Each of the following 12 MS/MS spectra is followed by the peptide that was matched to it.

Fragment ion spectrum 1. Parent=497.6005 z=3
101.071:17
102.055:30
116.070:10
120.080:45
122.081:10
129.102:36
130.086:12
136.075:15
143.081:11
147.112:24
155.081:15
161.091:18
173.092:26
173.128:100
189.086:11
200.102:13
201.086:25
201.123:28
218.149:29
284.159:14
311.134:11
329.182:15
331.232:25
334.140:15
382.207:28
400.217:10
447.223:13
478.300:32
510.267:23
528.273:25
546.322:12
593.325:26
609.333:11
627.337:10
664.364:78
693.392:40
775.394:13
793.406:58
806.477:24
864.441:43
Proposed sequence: SIQAAGVAEADFLAK 0.99
Modified residues: none; Formula: C66H107N17O22; Mass error: +1.3 ppm; Taxon: Vibrio cholerae; Measured neutral mass: 1489.780 Da
Fragment assignments: 101.07 imm. Q; 102.06 imm. E; 120.08 imm. F; 129.10 y(1)-H2O+; 130.09 y(1)-NH3+; 143.08 internal-AA; 147.11 y(1)+; 173.09 internal-AE-CO; 173.13 a(2)+; 200.10 internal-QA; 201.09 internal-AE; 201.12 b(2)+; 218.15 y(2)+; 329.18 b(3)+; 331.23 y(3)+; 334.14 internal-ADF; 382.21 b(4)-H2O+; 400.22 b(4)+; 447.22 internal-ADFL; 478.30 y(4)+; 510.27 b(6)-H2O+; 528.27 b(6)+; 593.33 y(5)+; 609.33 b(7)-H2O+; 627.34 b(7)+; 664.36 y(6)+; 775.39 y(7)-H2O+; 793.41 y(7)+; 864.44 y(8)+

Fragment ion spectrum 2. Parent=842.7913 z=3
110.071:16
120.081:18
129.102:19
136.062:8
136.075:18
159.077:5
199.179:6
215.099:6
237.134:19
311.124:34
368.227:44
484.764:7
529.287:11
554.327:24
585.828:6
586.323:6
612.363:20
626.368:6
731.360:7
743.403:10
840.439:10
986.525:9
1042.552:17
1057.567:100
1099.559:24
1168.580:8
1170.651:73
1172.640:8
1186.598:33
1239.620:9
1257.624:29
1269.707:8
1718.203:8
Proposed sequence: KGDIVVMVSGALVASGTTNTASVHVL 0.90
Modified residues: none; Formula: C109H188N30O36S; Mass error: -0.1 ppm; Taxon: Vibrio cholerae; Measured neutral mass: 2525.352 Da
Fragment assignments: 110.07 imm. H; 237.13 internal-VH; 368.23 y(3)+; 484.76 b(10)-H2O++; 529.29 b(11)++; 554.33 y(5)+; 585.83 b(12)++; 612.36 b(6)+; 626.37 b(13)-H2O++; 743.40 b(7)+; 840.44 y(8)+; 986.53 b(10)+; 1042.55 y(10)+; 1057.57 b(11)+; 1099.56 y(11)+; 1168.58 y(12)-H2O+; 1170.65 b(12)+; 1186.60 y(12)+; 1239.62 y(13)-H2O+; 1257.62 y(13)+; 1269.71 b(13)+

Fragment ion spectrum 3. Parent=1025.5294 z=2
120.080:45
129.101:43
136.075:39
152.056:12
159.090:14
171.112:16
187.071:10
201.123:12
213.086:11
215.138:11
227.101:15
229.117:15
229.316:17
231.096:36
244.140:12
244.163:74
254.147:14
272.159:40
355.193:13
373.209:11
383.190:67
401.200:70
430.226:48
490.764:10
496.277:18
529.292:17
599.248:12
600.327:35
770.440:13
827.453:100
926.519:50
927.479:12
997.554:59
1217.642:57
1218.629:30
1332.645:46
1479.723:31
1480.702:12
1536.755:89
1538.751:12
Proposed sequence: GLTEIGFDGYAVGGLAVGEPK 0.99
Modified residues: none; Formula: C93H144N22O30; Mass error: +1.2 ppm; Taxon: Vibrio cholerae; Measured neutral mass: 2049.044 Da
Fragment assignments: 120.08 imm. F; 129.10 y(1)-H2O+; 136.08 imm. Y; 171.11 b(2)+; 187.07 internal-GE; 213.09 internal-TE-H2O; 215.14 internal-LT; 227.10 internal-EP; 231.10 internal-TE; 244.16 y(2)+; 254.15 b(3)-H2O+; 272.16 b(3)+; 355.19 y(3)-H2O+; 373.21 y(3)+; 383.19 b(4)-H2O+; 401.20 b(4)+; 430.23 y(4)+; 490.76 y(11)-NH3++; 496.28 b(5)-H2O+; 529.29 y(5)+; 600.33 y(6)+; 770.44 y(8)+; 827.45 y(9)+; 926.52 y(10)+; 997.55 y(11)+; 1217.64 y(13)+; 1479.72 y(15)+; 1536.76 y(16)+

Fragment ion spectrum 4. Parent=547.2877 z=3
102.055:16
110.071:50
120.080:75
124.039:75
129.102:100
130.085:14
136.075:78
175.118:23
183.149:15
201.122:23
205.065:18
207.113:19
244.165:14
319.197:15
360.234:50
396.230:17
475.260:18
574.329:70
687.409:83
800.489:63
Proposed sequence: GM(ox)GSNYTLILVDGKR 0.99
Modified residues: oxidation on M2; Formula: C70H118N20O23S; Mass error: +0.8 ppm; Taxon: Vibrio cholerae; Measured neutral mass: 1638.841 Da
Fragment assignments: 136.08 imm. Y; 175.12 y(1)+; 205.07 b(2)+; 360.23 y(3)+; 475.26 y(4)+; 574.33 y(5)+; 687.41 y(6)+; 800.49 y(7)+

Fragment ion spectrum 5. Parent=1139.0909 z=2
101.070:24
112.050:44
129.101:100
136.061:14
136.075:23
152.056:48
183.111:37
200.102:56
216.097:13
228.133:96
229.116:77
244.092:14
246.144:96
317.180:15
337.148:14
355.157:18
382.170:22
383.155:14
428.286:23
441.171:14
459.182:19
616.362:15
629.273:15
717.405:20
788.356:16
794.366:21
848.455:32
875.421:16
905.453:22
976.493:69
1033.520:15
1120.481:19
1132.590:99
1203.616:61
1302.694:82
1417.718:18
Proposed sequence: KVSISTTMGAGVAVDQNTLSAQV 0.99
Modified residues: none; Formula: C95H165N27O35S; Mass error: -0.4 ppm; Taxon: Vibrio cholerae; Measured neutral mass: 2276.167 Da
Fragment assignments: 101.07 imm. Q; 200.10 internal-AQ; 216.10 internal-NT; 228.13 y(2)-H2O+; 229.12 y(2)-NH3+; 244.09 internal-DQ; 246.14 y(2)+; 317.18 y(3)+; 428.29 b(4)+; 459.18 internal-DQNT; 616.36 b(6)+; 717.41 b(7)+; 848.46 b(8)+; 905.45 b(9)+; 976.49 b(10)+; 1033.52 b(11)+; 1132.59 b(12)+; 1203.62 b(13)+; 1302.69 b(14)+; 1417.72 b(15)+

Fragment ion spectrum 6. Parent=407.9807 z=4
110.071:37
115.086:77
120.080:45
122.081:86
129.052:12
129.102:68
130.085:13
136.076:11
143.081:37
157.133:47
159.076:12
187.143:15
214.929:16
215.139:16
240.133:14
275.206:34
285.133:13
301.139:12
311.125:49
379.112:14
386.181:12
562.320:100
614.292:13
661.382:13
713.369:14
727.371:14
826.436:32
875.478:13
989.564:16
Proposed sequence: AAITFHLDVVSAEKK 0.90
Modified residues: none; Formula: C74H121N19O22; Mass error: +0.2 ppm; Taxon: Vibrio cholerae; Measured neutral mass: 1627.894 Da
Fragment assignments: 110.07 imm. H; 115.09 a(2)+; 120.08 imm. F; 129.10 y(1)-H2O+; 130.09 y(1)-NH3+; 143.08 b(2)+; 159.08 internal-SA; 187.14 internal-IT-CO; 215.14 internal-IT; 275.21 y(2)+; 285.13 internal-FH; 386.18 internal-TFH; 562.32 y(5)+; 661.38 y(6)+; 875.48 y(8)+

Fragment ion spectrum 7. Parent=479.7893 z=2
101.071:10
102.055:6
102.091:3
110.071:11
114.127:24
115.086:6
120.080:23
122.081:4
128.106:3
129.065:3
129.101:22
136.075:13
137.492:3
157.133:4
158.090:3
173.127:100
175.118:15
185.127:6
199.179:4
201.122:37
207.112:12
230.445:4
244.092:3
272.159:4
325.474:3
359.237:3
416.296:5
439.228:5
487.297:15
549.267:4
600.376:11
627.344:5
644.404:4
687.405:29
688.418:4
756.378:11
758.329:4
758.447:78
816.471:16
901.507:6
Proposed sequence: SIASIQLAR 0.99
Modified residues: none; Formula: C41H75N13O13; Mass error: +3.5 ppm; Taxon: Vibrio cholerae; Measured neutral mass: 957.564 Da
Fragment assignments: 101.07 imm. Q; 157.13 internal-IA-CO; 158.09 y(1)-NH3+; 173.13 a(2)+; 175.12 y(1)+; 185.13 internal-IA; 201.12 b(2)+; 272.16 b(3)+; 359.24 y(3)+; 487.30 y(4)+; 600.38 y(5)+; 687.41 y(6)+; 758.45 y(7)+

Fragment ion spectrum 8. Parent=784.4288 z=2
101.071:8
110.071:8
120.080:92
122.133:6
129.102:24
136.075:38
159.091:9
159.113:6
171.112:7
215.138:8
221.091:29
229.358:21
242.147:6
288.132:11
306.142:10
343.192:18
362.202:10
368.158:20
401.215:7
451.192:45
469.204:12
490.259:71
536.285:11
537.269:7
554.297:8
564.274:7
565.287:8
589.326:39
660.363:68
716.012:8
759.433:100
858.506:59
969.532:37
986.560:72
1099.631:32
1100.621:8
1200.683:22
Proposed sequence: YGFTIQVVAVGAQSK 0.99
Modified residues: none; Formula: C72H114N18O21; Mass error: +1.6 ppm; Taxon: Vibrio cholerae; Measured neutral mass: 1566.843 Da
Fragment assignments: 101.07 imm. Q; 120.08 imm. F; 129.10 y(1)-H2O+; 136.08 imm. Y; 171.11 internal-VA; 215.14 internal-TI; 221.09 b(2)+; 242.15 internal-IQ; 288.13 internal-GFT-H2O; 306.14 internal-GFT; 362.20 y(3)+; 368.16 b(3)+; 451.19 b(4)-H2O+; 469.20 b(4)+; 490.26 y(5)+; 564.27 b(5)-H2O+; 589.33 y(6)+; 660.36 y(7)+; 759.43 y(8)+; 858.51 y(9)+; 969.53 y(10)-NH3+; 986.56 y(10)+; 1099.63 y(11)+; 1200.68 y(12)+

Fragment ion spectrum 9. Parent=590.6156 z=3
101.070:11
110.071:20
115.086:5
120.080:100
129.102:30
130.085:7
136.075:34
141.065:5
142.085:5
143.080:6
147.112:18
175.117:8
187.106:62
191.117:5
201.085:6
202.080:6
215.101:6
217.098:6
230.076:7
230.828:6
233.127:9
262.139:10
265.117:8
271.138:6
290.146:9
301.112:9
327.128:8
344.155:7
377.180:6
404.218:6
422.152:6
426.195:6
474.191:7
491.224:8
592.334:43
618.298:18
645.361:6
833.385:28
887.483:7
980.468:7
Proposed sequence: AAQAEFATFSQEQVDK 0.90
Modified residues: none; Formula: C77H116N20O28; Mass error: -1.0 ppm; Taxon: Vibrio cholerae; Measured neutral mass: 1768.825 Da
Fragment assignments: 101.07 imm. Q; 115.09 a(2)+; 120.08 imm. F; 129.10 y(1)-H2O+; 130.09 y(1)-NH3+; 143.08 b(2)+; 147.11 y(1)+; 262.14 y(2)+; 271.14 b(3)+; 618.30 b(6)+; 833.39 y(7)+; 980.47 y(8)+

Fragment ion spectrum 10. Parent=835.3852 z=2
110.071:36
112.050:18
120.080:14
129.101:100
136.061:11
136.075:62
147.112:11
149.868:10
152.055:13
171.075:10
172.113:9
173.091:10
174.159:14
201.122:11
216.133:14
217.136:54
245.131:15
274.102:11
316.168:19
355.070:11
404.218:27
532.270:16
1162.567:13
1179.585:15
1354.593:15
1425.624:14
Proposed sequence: MIAYGDADAMVAGGAEK 0.90
Modified residues: none; Formula: C70H112N18O25S2; Mass error: +4.3 ppm; Taxon: Vibrio cholerae; Measured neutral mass: 1668.756 Da
Fragment assignments: 129.10 y(1)-H2O+; 136.08 imm. Y; 147.11 y(1)+; 217.14 a(2)+; 245.13 b(2)+; 316.17 b(3)+; 532.27 y(6)+; 1354.59 y(14)+; 1425.62 y(15)+

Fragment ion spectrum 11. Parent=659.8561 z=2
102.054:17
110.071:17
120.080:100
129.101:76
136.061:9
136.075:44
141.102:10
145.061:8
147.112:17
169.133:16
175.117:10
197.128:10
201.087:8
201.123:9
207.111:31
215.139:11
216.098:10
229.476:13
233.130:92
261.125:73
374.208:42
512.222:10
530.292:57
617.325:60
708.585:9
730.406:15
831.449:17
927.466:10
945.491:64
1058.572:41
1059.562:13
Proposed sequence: M(ox)LLNTLSPAAGSK 0.99
Modified residues: oxidation on M1; Formula: C56H99N15O19S; Mass error: +1.1 ppm; Taxon: Vibrio cholerae; Measured neutral mass: 1317.698 Da
Fragment assignments: 129.10 y(1)-H2O+; 145.06 internal-GS; 147.11 y(1)+; 197.13 b(2)-CH4SO+; 201.12 internal-LS; 215.14 internal-TL; 216.10 internal-NT; 233.13 a(2)+; 261.13 b(2)+; 374.21 b(3)+; 530.29 y(6)+; 617.33 y(7)+; 730.41 y(8)+; 831.45 y(9)+; 945.49 y(10)+; 1058.57 y(11)+

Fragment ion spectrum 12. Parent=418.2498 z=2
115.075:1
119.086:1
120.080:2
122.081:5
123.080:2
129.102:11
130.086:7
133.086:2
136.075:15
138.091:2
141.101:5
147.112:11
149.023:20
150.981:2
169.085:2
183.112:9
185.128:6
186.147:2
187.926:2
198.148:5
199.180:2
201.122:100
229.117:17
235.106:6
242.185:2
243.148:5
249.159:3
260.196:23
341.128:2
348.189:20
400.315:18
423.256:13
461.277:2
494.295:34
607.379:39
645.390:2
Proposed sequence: EVLAYLK 0.99
Modified residues: none; Formula: C40H66N8O11; Mass error: -0.1 ppm; Measured neutral mass: 834.485 Da
Fragment assignments: 129.10 y(1)-H2O+; 130.09 y(1)-NH3+; 136.08 imm. Y; 147.11 y(1)+; 185.13 internal-LA; 201.12 a(2)+; 229.12 b(2)+; 235.11 internal-AY; 242.19 y(2)-H2O+; 260.20 y(2)+; 348.19 internal-LAY; 423.26 y(3)+; 461.28 internal-LAYL; 494.30 y(4)+; 607.38 y(5)+

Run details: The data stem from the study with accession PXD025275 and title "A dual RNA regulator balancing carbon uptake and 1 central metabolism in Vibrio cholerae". The specimen is from Vibrio cholerae O1 biovar El Tor str. N16961. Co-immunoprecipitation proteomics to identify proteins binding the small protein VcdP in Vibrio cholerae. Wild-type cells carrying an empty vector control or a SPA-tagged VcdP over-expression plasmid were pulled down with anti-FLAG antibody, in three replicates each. Anti-FLAG co-immunoprecipitation from mid-log LB cultures; SP3 cleanup, reduction, alkylation, trypsin digestion; nanoLC on Acclaim PepMap C18 (50 cm) coupled to Q Exactive Plus; Proteome Discoverer SequestHT search. Recorded for this sample: material: cell lysate immunoprecipitate; genotype: wild type with empty vector control; treatment: anti-FLAG pull-down; medium: LB; time: mid-log phase. The protease used was trypsin. Instrument: Q Exactive Plus, HCD.